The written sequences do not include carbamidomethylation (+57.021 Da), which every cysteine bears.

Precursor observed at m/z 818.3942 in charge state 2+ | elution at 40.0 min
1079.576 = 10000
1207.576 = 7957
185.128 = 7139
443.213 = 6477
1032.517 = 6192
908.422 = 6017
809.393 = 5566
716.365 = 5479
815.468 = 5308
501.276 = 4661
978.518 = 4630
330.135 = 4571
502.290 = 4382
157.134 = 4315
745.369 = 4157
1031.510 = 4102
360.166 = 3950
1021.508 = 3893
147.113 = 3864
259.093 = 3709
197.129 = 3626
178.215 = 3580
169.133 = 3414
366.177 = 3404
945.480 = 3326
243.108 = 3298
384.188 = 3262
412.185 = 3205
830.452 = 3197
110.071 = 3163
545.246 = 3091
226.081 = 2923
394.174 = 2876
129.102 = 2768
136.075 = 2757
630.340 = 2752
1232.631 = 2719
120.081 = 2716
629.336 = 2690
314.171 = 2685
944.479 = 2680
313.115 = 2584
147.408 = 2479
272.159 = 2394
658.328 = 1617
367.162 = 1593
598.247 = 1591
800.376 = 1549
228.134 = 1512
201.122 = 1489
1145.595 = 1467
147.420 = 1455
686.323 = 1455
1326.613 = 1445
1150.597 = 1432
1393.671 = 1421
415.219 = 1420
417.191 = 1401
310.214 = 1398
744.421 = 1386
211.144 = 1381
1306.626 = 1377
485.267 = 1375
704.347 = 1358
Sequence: QNSVGEIYSLQGHGF (99%)
Mods: none
Chemical formula: C72H106N20O24
Error: +3.0 ppm
Matched intensity: 32%
Bonds covered: 10 of 14
Residues whose order the peaks leave open: Q1-N2, G5-E6, H13-F15
Identified fragments:
1079.576 = 10000 [?]
1207.576 = 7957 [y11]
185.128 = 7139 [?]
443.213 = 6477 [?]
1032.517 = 6192 [?]
908.422 = 6017 [y8]
809.393 = 5566 [prec-H2O(2+)]
716.365 = 5479 [?]
815.468 = 5308 [?]
501.276 = 4661 [?]
978.518 = 4630 [?]
330.135 = 4571 [b3]
502.290 = 4382 [?]
157.134 = 4315 [?]
745.369 = 4157 [y7]
1031.510 = 4102 [?]
360.166 = 3950 [y3]
1021.508 = 3893 [y9]
147.113 = 3864 [?]
259.093 = 3709 [?]
197.129 = 3626 [?]
178.215 = 3580 [?]
169.133 = 3414 [?]
366.177 = 3404 [?]
945.480 = 3326 [?]
243.108 = 3298 [b2]
384.188 = 3262 [?]
412.185 = 3205 [b4-NH3]
830.452 = 3197 [?]
110.071 = 3163 [H immonium]
545.246 = 3091 [y5]
226.081 = 2923 [b2-NH3]
394.174 = 2876 [?]
129.102 = 2768 [?]
136.075 = 2757 [Y immonium]
630.340 = 2752 [?]
1232.631 = 2719 [?]
120.081 = 2716 [F immonium]
629.336 = 2690 [?]
314.171 = 2685 [?]
944.479 = 2680 [?]
313.115 = 2584 [b3-NH3]
147.408 = 2479 [?]
272.159 = 2394 [?]
658.328 = 1617 [y6]
367.162 = 1593 [?]
598.247 = 1591 [b6-NH3]
800.376 = 1549 [?]
228.134 = 1512 [?]
201.122 = 1489 [?]
1145.595 = 1467 [?]
147.420 = 1455 [?]
686.323 = 1455 [?]
1326.613 = 1445 [?]
1150.597 = 1432 [?]
1393.671 = 1421 [y13]
415.219 = 1420 [?]
417.191 = 1401 [y4]
310.214 = 1398 [?]
744.421 = 1386 [?]
211.144 = 1381 [?]
1306.626 = 1377 [y12]
485.267 = 1375 [?]
704.347 = 1358 [?]

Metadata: Conditions of this sample: run type: standard; material: synthetic tryptic peptide pool. The peptide ions were fragmented by HCD; the mass spectrometer was Orbitrap Fusion ETD. Sample: chemically synthesised peptides.